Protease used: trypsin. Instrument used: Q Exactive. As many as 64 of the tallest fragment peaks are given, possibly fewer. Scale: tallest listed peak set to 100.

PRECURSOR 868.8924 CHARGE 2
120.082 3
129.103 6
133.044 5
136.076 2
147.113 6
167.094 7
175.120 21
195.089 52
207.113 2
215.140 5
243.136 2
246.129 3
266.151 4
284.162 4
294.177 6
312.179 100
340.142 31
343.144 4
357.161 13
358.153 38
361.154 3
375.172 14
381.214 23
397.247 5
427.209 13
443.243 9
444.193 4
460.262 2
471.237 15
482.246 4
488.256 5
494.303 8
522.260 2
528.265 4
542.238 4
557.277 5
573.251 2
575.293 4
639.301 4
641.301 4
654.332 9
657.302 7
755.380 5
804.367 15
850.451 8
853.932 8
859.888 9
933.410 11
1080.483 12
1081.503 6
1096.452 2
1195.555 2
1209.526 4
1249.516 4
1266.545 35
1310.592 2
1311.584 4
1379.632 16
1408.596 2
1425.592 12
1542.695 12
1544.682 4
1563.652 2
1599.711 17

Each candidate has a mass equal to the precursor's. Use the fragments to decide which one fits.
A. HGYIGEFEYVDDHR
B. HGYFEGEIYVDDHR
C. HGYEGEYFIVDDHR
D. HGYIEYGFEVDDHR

A - HGYIGEFEYVDDHR.

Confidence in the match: 99%
Fragment ions:
312.179	y2
195.089	b2
358.153	b3
1266.545	y10
340.142	b3-H2O
175.120	y1
1599.711	y13
1379.632	y11
471.237	b4
804.367	b7
427.209	y3
1080.483	y8
1542.695	y12
1425.592	b12
933.410	b8
443.243	a4
859.888	p-H2O 2+
167.094	a2
657.302	b6
639.301	b6-H2O
641.301	y5
1209.526	y9
542.238	y4
528.265	b5
1249.516	y10-NH3
120.082	imm(F)
136.076	imm(Y)
1310.592	b11
1195.555	b10